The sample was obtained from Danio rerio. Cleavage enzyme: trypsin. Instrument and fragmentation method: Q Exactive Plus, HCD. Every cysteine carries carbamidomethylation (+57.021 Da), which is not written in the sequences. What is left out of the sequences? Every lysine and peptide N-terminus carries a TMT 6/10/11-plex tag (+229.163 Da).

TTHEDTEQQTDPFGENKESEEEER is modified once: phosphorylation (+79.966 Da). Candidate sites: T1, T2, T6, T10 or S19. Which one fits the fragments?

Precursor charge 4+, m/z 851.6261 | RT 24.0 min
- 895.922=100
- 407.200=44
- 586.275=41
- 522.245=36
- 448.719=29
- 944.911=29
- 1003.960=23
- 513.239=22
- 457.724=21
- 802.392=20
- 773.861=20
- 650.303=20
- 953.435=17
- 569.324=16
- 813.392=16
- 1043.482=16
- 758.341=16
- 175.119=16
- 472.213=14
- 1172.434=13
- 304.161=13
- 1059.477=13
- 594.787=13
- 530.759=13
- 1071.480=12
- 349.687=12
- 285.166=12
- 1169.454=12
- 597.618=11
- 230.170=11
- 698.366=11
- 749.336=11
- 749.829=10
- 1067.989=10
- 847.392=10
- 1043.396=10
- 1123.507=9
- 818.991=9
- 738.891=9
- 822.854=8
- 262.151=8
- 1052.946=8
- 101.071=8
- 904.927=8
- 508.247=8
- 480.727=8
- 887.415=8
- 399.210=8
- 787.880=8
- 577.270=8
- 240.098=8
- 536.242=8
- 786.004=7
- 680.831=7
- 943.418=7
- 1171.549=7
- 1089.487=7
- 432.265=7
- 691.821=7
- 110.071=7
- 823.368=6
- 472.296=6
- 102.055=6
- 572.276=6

Localization to S19 is in line with b11++ at 758.341, y11++ at 822.854 and y13++ at 944.911; localization to T10 is not. Localization to S19 is in line with b6++ at 457.724, b8++ at 586.275 and y13++ at 944.911; localization to T6 is not. There is a fit between b5++ at 407.200, b8++ at 586.275 and y13++ at 944.911 and S19, and none between b5++ at 407.200, b8++ at 586.275 and y13++ at 944.911 and T2. S19 bears the modification, and the peptide is TTHEDTEQQTDPFGENKES(ph)EEEER.

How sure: near certain, 99%
Marked peaks:
ion	m/z
y1	175.119
y2	304.161
y11++	822.854
y13++	944.911
y15++	1052.946
b2	432.265
b3	569.324
b3++	285.166
b4	698.366
b4++	349.687
b5	813.392
b5++	407.200
b6++	457.724
b7	1043.482
b7++	522.245
b8	1171.549
b8++	586.275
b9++	650.303
b11++	758.341
y9-H3PO4++	680.831
y11-H3PO4++	773.861
y12-H3PO4++	847.392
y13-H3PO4++	895.922
y14-H3PO4++	953.435
y15-H3PO4++	1003.960
y16-H3PO4++	1067.989
b6-H2O++	448.719
b7-H2O++	513.239
b8-H2O++	577.270
b10-H2O++	691.821
b11-H2O++	749.336
b11-NH3++	749.829
Imm-Q	101.071
Imm-E	102.055
Imm-H	110.071
whole tag	230.170